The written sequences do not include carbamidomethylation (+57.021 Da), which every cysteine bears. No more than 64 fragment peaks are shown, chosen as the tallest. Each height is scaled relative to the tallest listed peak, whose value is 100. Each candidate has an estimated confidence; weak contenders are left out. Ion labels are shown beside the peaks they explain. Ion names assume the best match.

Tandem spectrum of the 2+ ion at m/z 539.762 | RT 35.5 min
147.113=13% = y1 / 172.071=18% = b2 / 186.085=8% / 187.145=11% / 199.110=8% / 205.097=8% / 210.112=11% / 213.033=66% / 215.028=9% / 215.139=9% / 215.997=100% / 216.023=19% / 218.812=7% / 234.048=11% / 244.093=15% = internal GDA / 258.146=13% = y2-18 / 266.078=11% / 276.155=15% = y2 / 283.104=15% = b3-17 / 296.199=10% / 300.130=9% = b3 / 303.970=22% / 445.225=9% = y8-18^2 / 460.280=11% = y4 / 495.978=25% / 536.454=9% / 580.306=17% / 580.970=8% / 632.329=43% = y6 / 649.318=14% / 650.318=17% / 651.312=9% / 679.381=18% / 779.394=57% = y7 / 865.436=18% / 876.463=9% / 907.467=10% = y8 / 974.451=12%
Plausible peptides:
#1 NGQFGDALEK 0.99
PTMs: none
Molecular formula: C46H71N13O17
Explained intensity: 33%
Protein: Sperm-associated antigen 1A (spag1a, F1RBN2)
Taxon: Danio rerio
Precursor neutral mass: 1077.509 Da
Stretches of unproven order: N1-G2, G5-D6, A7-L8

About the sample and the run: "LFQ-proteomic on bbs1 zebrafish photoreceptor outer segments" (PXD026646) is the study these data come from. Sample: Danio rerio. Sample conditions: material: photoreceptor outer segments (retina); genotype: bbs1 knockout; time: adult, 5 months; extract: sucrose gradient enriched outer segments. Proteolysis: trypsin. The fragmentation method was HCD, and the measurements were made on Q Exactive HF.